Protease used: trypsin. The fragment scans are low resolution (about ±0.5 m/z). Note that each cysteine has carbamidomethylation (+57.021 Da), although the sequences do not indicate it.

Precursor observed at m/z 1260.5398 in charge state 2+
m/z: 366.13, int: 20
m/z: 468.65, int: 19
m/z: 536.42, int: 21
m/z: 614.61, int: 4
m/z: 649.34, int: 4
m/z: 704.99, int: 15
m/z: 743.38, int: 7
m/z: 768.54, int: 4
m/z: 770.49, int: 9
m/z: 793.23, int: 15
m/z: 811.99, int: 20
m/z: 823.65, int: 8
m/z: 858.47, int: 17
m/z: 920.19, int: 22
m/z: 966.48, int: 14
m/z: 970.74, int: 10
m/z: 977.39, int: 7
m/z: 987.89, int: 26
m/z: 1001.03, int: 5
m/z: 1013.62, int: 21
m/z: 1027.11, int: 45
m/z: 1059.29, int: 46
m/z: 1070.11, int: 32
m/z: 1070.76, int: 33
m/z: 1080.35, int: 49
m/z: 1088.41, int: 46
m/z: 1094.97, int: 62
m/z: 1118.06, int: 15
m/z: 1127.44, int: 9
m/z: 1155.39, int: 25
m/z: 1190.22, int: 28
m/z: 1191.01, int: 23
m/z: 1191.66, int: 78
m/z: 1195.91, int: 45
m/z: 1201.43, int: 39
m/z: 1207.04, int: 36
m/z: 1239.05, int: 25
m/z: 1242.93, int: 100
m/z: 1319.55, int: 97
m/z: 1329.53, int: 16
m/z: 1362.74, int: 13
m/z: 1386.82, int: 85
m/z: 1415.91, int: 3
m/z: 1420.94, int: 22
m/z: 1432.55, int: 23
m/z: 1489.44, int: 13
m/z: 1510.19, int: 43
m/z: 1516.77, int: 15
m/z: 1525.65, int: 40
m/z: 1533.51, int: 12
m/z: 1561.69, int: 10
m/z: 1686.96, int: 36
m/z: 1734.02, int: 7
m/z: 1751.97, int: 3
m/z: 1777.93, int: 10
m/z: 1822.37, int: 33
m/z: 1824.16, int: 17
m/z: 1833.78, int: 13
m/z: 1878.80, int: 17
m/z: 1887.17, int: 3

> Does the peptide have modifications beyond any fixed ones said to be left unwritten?
Yes. Reportable: an acetaldehyde adduct on the N-terminus and oxidation on M13.

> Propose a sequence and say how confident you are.
(+26.02)-NQDETEDTELQGM(+15.99)NEYLSSFK
Certainty: good

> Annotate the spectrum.
366.13 [b3-18]; 743.38 [b6]; 858.47 [b7]; 1088.41 [b9]; 1191.66 [y10]; 1201.43 [b10]; 1319.55 [y11]; 1329.53 [b11]; 1415.91 [y12-17]; 1432.55 [y12]; 1533.51 [b13]; 1561.69 [y13]; 1777.93 [y15]

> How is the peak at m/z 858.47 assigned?
mz=858.47; ion=b7; description=the first 7 residues (NQDETED), charge 1+

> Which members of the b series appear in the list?
b6, b7, b9, b10, b11 and b13.

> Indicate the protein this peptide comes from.
Chromodomain-helicase-DNA-binding protein 4 (CHD4, Q14839), residues 1261 to 1281.